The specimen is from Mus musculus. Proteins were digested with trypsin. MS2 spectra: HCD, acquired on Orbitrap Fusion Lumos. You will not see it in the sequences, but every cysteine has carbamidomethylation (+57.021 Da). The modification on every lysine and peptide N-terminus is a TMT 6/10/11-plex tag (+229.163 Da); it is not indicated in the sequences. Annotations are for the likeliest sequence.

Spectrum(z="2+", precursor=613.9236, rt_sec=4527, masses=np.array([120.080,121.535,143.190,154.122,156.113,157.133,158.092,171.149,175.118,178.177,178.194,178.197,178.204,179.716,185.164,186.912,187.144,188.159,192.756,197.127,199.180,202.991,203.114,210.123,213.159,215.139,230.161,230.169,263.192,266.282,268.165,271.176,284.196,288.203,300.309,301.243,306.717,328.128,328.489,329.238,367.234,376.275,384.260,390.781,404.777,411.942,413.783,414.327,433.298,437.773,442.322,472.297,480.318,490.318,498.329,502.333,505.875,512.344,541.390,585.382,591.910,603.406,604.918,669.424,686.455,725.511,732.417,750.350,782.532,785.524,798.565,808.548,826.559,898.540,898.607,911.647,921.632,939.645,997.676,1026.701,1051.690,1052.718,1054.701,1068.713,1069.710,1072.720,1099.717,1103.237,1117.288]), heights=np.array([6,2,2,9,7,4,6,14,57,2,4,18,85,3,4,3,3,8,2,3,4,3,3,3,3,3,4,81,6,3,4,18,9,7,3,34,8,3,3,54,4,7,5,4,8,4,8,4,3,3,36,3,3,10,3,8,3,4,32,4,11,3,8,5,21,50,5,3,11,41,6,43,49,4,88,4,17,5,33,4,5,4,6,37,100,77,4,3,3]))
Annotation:
175.118: y1+ +R
288.203: y2+ +L
502.333: y4+ +TL
686.455: y6+ +AL
785.524: y7+ +V
898.607: y8+ +I
329.238: b1+ +V
442.322: b2+ +I
541.390: b3+ +V
725.511: b5+ +AL
826.559: b6+ +T
939.645: b7+ +L
1052.718: b8+ +L
158.092: y1-NH3+
271.176: y2-NH3+
384.260: y3-NH3+
669.424: y6-NH3+
808.548: b6-H2O+
921.632: b7-H2O+
301.243: a1+
414.327: a2+
798.565: a6+
911.647: a7+
604.918: precursor-H2O++
185.164: IV-CO internal
187.144: LT-CO internal
197.127: LT-H2O internal
213.159: IV internal
215.139: LT internal
284.196: IVA internal
230.169: tag ion
Top candidate: VIVALTLLR - secure, 99%
Modified residues: only the fixed ones | Elemental formula: C55[13C]4H108N13[15N]O13 | Share of listed intensity explained: 54% | Neutral mass: 1225.833 Da | Order not shown by the fragments: A4-L5